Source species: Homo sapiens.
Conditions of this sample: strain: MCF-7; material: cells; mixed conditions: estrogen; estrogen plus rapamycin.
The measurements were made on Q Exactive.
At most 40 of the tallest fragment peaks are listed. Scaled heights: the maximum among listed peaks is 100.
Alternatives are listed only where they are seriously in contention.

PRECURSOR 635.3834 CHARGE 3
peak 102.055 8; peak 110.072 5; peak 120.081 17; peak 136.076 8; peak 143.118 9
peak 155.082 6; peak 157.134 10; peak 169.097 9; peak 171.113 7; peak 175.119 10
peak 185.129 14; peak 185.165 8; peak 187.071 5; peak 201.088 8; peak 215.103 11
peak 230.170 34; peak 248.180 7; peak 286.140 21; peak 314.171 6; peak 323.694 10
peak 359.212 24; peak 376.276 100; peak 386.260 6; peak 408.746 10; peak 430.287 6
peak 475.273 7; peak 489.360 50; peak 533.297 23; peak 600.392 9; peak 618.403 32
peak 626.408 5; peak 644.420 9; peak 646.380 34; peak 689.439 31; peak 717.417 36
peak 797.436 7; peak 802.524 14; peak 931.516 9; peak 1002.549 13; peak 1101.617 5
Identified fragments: none
What it could be: unidentified
Neutral mass: 1903.128 Da